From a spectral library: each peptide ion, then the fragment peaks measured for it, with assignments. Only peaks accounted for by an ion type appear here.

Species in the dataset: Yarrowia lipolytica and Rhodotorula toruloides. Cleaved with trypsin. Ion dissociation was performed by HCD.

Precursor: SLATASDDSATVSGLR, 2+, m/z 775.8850
173.091 9 int(AT)
173.127 36 a2
175.118 9 y1
201.122 31 b2
256.091 15 int(ASD-18)
272.159 19 b3
274.102 21 int(ASD)
355.197 9 b4-18
426.232 13 b5-18
432.255 16 y4
632.371 20 y6
666.829 9 y14-18^2+
703.410 15 y7
790.441 21 y8
905.467 22 y9
1020.496 37 y10
1107.525 100 y11
1178.564 66 y12
1279.611 35 y13
1350.653 19 y14
How sure: 99%

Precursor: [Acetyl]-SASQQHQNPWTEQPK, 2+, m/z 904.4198
244.164 100 y2
355.198 22 y3-17
602.316 29 y5
681.295 21 b6
804.378 21 y13^2+
809.351 46 b7
885.442 69 y7
895.413 66 p-18^2+
923.393 87 b8
999.480 59 y8
1127.547 45 y9
1206.523 27 b10
1264.600 39 y10
1564.672 62 b13
How sure: 99%

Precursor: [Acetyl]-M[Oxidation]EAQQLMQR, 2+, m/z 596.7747
175.118 48 y1
190.052 90 b1
303.175 25 y2
319.095 50 b2
434.216 42 y3
547.301 32 y4
675.359 51 y5
803.416 79 y6
874.455 47 y7
1003.496 100 y8
How sure: 99%

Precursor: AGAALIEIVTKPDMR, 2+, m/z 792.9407
175.118 16 y1
200.101 17 b3
271.139 21 b4
306.158 77 y2
313.185 8 int(GAAL)
356.226 28 a5
384.223 40 b5
469.311 11 a6
497.305 11 b6
518.238 37 y4
544.789 7 y9^2+
626.350 26 b7
646.332 15 y5
657.872 8 y11^2+
739.433 13 b8
747.381 42 y6
846.444 46 y7
959.531 41 y8
1088.575 100 y9
1201.658 67 y10
1279.722 45 b13
1314.749 16 y11
How sure: 99%